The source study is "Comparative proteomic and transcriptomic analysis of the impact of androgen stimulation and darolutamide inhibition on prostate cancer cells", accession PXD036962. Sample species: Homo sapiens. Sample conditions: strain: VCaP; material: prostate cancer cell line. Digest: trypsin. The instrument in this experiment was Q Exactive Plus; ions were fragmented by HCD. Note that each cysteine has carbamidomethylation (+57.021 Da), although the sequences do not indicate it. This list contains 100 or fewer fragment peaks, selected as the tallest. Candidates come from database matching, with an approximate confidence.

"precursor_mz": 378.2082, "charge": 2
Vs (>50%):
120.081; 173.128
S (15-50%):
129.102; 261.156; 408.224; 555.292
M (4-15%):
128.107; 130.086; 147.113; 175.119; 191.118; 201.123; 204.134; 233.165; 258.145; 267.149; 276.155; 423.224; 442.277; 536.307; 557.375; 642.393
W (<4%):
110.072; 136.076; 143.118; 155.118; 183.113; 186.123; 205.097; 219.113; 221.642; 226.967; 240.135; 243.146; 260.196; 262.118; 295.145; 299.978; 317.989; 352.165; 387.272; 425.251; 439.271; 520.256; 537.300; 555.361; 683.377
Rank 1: SLFFGGK 0.99
Modified residues: none
Error: +0.6 ppm
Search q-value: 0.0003
Protein match: tRNA endonuclease ANKZF1 (ANKZF1, Q9H8Y5)
Taxon: Homo sapiens
Precursor neutral mass: 754.402 Da
Marked peaks: imm. F 120.08 | y1-H2O 129.10 | y1-NH3 130.09 | y1 147.11 | a2 173.13 | b2-H2O 183.11 | y2-H2O 186.12 | b2 201.12 | y2 204.13 | internal FG 205.10 | y3-H2O 243.15 | y3 261.16 | internal FGG 262.12 | internal FF-CO 267.15 | internal FF 295.15 | internal FFG 352.17 | y4 408.22 | y5 555.29